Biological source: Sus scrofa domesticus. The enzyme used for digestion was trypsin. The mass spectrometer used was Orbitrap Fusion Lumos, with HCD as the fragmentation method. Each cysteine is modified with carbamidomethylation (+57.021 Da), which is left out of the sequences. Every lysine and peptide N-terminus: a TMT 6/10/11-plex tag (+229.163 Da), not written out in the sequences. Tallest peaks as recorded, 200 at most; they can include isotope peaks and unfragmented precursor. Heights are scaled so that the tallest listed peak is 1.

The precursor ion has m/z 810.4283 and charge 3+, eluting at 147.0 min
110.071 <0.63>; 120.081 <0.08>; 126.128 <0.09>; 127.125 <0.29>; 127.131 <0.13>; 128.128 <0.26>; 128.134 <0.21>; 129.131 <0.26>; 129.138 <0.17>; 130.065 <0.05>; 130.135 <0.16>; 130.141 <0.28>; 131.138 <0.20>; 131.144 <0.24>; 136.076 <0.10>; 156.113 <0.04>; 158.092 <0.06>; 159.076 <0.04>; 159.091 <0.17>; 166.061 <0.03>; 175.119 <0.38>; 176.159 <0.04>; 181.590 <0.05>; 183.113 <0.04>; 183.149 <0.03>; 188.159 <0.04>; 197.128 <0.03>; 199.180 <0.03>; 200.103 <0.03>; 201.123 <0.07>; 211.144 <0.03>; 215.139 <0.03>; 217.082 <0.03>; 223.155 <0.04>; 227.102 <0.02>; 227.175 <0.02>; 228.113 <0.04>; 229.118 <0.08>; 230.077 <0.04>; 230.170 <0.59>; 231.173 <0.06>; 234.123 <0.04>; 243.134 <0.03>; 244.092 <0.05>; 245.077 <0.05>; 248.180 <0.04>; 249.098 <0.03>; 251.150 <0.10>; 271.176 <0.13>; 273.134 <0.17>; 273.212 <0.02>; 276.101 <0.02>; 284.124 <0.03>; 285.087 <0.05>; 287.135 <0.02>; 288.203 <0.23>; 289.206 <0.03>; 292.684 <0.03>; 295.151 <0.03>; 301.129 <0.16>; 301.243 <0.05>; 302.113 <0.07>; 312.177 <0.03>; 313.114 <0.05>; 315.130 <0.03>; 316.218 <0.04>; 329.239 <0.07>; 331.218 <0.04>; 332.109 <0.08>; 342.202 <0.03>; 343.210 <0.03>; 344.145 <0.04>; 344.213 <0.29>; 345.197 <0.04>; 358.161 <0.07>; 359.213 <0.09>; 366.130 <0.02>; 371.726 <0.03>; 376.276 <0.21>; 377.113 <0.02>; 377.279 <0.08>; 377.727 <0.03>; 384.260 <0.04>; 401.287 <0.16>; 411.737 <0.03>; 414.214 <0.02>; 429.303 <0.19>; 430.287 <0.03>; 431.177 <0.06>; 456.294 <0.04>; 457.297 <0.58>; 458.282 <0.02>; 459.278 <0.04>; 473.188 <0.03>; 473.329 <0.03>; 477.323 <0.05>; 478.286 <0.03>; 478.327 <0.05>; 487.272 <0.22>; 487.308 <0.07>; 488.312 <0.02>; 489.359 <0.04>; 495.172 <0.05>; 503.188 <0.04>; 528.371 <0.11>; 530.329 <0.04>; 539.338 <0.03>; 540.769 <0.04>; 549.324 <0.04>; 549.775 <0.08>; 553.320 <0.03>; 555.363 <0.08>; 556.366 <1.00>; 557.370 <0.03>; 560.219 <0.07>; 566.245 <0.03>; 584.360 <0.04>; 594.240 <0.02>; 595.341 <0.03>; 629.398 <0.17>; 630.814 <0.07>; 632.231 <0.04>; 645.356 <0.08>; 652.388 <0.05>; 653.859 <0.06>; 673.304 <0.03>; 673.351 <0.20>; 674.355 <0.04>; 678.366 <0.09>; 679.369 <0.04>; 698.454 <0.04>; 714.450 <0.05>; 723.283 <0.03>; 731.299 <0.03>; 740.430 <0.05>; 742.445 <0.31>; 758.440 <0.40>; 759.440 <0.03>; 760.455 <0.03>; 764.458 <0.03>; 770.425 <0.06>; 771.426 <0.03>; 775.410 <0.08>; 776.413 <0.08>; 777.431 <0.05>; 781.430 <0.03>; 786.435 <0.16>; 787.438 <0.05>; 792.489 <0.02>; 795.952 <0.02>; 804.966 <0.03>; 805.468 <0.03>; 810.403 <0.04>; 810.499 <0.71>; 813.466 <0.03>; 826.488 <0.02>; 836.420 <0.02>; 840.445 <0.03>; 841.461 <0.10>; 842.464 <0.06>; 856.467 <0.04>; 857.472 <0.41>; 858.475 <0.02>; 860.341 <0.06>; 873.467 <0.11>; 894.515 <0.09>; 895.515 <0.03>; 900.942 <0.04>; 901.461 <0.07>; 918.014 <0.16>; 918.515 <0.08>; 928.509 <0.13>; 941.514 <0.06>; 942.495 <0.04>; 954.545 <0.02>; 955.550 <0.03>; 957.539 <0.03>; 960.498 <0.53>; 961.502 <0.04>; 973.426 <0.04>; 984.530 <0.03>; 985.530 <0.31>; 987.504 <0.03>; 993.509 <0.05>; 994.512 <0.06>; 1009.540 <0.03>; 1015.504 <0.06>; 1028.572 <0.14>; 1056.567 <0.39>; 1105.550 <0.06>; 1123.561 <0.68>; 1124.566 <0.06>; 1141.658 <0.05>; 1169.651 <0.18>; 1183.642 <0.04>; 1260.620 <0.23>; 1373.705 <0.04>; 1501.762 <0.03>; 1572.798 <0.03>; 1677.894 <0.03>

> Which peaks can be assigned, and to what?
175.12 -> y1, 288.20 -> y2, 401.29 -> y3, 530.33 -> y4, 629.40 -> y5, 758.44 -> y6, 873.47 -> y7, 960.50 -> y8, 1123.56 -> y9, 1260.62 -> y10, 630.81 -> y10^2+, 1373.71 -> y11, 1501.76 -> y13, 1572.80 -> y14, 344.21 -> b1, 457.30 -> b2, 556.37 -> b3, 742.45 -> b4, 857.47 -> b5, 928.51 -> b6, 985.53 -> b7, 1056.57 -> b8, 1169.65 -> b9, 653.86 -> b10^2+, 836.42 -> b13^2+, 900.94 -> b14^2+, 158.09 -> y1-NH3, 271.18 -> y2-NH3, 384.26 -> y3-NH3, 740.43 -> y6-H2O, 942.50 -> y8-H2O, 1105.55 -> y9-H2O, 539.34 -> b3-NH3, 840.45 -> b5-NH3, 316.22 -> a1, 429.30 -> a2, 528.37 -> a3, 714.45 -> a4, 957.54 -> a7, 1028.57 -> a8, 1141.66 -> a9, 199.18 -> II-CO internal, 200.10 -> AGA internal, 201.12 -> EV-CO internal, 215.14 -> EI-CO internal, 217.08 -> DE-CO internal, 223.16 -> LH-CO internal, 227.18 -> II internal, 229.12 -> EV internal, 243.13 -> EI internal, 244.09 -> N[Deamidated]AG internal, 245.08 -> DE internal, 251.15 -> LH internal, 273.13 -> HY-CO internal, 301.13 -> HY internal, 302.11 -> WN[Deamidated] internal, 315.13 -> N[Deamidated]AGA internal, 332.11 -> SDE internal, 342.20 -> VEI internal, 344.15 -> DEV internal, 358.16 -> EVE internal, 366.13 -> YSD internal, 414.21 -> LHY internal, 431.18 -> SDEV internal, 473.19 -> DEVE internal, 495.17 -> YSDE internal, 503.19 -> HYSD internal, 110.07 -> imm(H), 136.08 -> imm(Y), 159.09 -> imm(W), 230.17 -> intact tag, 126.13 -> reporter, 127.13 -> reporter, 127.13 -> reporter, 128.13 -> reporter, 128.13 -> reporter, 129.13 -> reporter, 129.14 -> reporter, 130.14 -> reporter, 130.14 -> reporter, 131.14 -> reporter, 131.14 -> reporter, 231.17 -> intact tag isotope, 289.21 -> y2 isotope, 557.37 -> b3 isotope, 759.44 -> y6 isotope, 858.48 -> b5 isotope, 961.50 -> y8 isotope, 1124.57 -> y9 isotope

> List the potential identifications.
NLVWN[Deamidated]AGALHYSDEVEIIR
Certainty: firm